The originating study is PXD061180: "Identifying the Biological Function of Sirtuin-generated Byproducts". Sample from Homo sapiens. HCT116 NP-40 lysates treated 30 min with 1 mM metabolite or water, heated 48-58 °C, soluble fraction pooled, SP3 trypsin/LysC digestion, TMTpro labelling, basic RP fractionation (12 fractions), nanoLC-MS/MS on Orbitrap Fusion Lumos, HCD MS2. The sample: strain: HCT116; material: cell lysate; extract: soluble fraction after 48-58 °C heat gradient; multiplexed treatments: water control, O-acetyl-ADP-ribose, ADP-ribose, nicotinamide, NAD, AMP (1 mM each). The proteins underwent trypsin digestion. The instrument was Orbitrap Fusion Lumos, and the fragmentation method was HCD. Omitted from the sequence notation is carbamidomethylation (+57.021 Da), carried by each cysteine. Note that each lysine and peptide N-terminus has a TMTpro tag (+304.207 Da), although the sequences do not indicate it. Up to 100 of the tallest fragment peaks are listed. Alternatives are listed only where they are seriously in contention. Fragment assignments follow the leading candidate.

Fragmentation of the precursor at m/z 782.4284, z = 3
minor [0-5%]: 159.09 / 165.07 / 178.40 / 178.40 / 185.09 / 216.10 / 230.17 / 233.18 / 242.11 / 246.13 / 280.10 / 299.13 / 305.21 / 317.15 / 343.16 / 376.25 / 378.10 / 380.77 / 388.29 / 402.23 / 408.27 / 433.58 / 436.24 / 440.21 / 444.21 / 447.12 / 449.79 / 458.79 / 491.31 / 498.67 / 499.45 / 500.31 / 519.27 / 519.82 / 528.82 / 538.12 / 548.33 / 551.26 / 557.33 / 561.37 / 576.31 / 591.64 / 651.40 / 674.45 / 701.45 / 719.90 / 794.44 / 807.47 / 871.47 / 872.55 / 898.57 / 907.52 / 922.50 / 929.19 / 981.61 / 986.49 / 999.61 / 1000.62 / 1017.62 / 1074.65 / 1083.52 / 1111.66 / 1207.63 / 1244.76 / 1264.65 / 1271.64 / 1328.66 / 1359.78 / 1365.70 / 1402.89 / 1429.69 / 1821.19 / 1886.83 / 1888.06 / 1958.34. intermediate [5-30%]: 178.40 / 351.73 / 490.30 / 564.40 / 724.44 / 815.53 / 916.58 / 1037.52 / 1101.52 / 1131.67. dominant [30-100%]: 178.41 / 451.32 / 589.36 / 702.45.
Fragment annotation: 216.10 int TGG; 305.21 whole tag; 317.15 int TTGG; 343.16 int GGID; 376.25 b1+; 378.10 int DDM(+15.99); 436.24 y4++; 451.32 y1+; 490.30 b2+; 519.27 y6-CH4SO++; 538.12 int DDM(+15.99)C; 551.26 y6++; 561.37 a3+; 564.40 y2+; 589.36 b3+; 674.45 a4+; 702.45 b4+; 724.44 y3+; 807.47 y4-CH4SO+; 815.53 b5+; 871.47 y4+; 898.57 b6-H2O+; 916.58 b6+; 922.50 y5-CH4SO+; 986.49 y5+; 999.61 b7-H2O+; 1000.62 b7-H2O+ M+1; 1017.62 b7+; 1037.52 y6-CH4SO+; 1074.65 b8+; 1083.52 y6-H2O+; 1101.52 y6+; 1131.67 b9+; 1207.63 y8-CH4SO+; 1244.76 b10+; 1264.65 y9-CH4SO+; 1271.64 y8+; 1328.66 y9+; 1359.78 b11+; 1365.70 y10-CH4SO+; 1429.69 y10+
Leading candidate: ANVILTTGGIDDM(+15.99)CLK - very strong
Mods: oxidation on M13; Calculated monoisotopic mass: 2344.2627 Da; Matched intensity: 55%; Precursor neutral mass: 2344.263 Da; Termini: one end was not made by the enzyme; Residues the ladder does not order: none